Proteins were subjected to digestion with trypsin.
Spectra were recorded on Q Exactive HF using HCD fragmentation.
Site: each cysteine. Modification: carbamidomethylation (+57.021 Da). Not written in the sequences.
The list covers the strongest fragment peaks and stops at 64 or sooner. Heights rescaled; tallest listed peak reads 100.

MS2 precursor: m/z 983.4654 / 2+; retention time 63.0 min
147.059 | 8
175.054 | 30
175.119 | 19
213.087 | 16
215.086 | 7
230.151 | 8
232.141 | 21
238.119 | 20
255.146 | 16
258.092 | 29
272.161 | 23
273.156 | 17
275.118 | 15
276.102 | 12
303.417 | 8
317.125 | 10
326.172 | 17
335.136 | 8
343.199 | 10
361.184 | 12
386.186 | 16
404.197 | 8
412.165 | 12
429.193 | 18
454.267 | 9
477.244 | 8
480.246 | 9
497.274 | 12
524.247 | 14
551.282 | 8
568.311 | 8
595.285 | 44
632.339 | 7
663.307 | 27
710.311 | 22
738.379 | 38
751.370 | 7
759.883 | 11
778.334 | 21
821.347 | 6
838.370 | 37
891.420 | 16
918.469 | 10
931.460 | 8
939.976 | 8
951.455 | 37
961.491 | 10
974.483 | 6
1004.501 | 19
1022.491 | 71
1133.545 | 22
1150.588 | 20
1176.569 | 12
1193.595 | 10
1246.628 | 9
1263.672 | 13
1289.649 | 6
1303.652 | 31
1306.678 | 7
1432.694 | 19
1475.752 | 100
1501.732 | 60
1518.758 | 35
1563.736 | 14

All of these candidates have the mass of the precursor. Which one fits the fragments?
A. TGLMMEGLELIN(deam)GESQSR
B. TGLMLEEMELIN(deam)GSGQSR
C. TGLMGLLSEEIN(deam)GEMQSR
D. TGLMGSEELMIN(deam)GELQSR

A

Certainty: firm, 99%
Fragment matches:
175.12  y1
477.24  y4
663.31  y6
778.33  y7
891.42  y8
1004.50  y9
1133.55  y10
1246.63  y11
1432.69  y13
1563.74  y14
272.16  b3